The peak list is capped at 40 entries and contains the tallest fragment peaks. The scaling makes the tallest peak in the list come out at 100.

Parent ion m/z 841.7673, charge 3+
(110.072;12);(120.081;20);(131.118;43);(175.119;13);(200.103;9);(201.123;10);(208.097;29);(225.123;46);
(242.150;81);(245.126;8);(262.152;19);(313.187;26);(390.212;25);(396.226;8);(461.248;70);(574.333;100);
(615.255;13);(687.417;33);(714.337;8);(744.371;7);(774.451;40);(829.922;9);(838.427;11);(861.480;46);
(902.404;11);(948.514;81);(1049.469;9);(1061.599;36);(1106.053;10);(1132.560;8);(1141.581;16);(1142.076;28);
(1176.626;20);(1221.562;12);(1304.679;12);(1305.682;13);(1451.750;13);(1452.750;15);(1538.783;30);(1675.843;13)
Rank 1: LQATFSSIHSFQDLSSSILAQSR - 0.99
Modifications: none
Chemical formula: C110H175N31O37
Theoretical neutral mass: 2522.2765 Da
Intensity explained: 85%
Bond coverage: 17 of 22
Source protein: Perilipin-3 (PLIN3, O60664)
Protein positions: 369-391
Organism: Homo sapiens
Measured neutral mass: 2522.280 Da
Peak assignments: 175.119 -> y1, 262.152 -> y2, 390.212 -> y3, 461.248 -> y4, 574.333 -> y5, 687.417 -> y6, 774.451 -> y7, 861.480 -> y8, 948.514 -> y9, 1061.599 -> y10, 1176.626 -> y11, 1304.679 -> y12, 1451.750 -> y13, 1538.783 -> y14, 1675.843 -> y15, 838.427 -> y15++, 1106.053 -> y20++, 1141.581 -> y21++, 242.150 -> b2, 313.187 -> b3, 245.126 -> y2-NH3, 225.123 -> b2-NH3, 396.226 -> b4-H2O, 200.103 -> internal QA, 201.123 -> internal SI, 110.072 -> immonium H, 120.081 -> immonium F, 1142.076 -> y21++ isotope, 1305.682 -> y12 isotope, 1452.750 -> y13 isotope

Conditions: organism=Homo sapiens. How were the ions fragmented? By HCD.